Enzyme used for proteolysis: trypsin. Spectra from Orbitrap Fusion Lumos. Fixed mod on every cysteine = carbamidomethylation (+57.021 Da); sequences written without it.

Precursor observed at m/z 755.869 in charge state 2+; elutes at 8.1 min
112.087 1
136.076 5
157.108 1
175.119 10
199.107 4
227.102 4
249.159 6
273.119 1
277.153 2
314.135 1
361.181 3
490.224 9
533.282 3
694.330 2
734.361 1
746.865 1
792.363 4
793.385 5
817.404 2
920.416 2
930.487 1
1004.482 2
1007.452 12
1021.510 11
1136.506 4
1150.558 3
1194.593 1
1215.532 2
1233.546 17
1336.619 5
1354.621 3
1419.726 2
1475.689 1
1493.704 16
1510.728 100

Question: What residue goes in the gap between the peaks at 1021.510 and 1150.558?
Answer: Here the gap is 129.048, a match for glutamate (E) with its residue mass of 129.043.

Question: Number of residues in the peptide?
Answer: 12 amino acid residues.

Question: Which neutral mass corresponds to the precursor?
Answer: Result 1509.723 Da; calc: (m/z − 1.00728) × 2.

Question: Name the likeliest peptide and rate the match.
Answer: RCTYLVLDEADR [almost certain]

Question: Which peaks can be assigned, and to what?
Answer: 112.09 immonium R-NH3; 136.08 immonium Y; 157.11 y1-H2O; 175.12 y1; 273.12 y2-NH3; 361.18 y3; 490.22 y4; 694.33 b5; 746.87 p-H2O^2; 817.40 y7; 930.49 y8; 1004.48 b8-NH3; 1021.51 b8; 1150.56 b9; 1194.59 y10; 1336.62 b11; 1354.62 y11; 1510.73 p

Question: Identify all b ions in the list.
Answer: b5, b8, b9 and b11.

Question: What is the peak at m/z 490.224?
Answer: The peak at m/z 490.224 is assigned to y4, which represents the last 4 residues (EADR), charge 1+.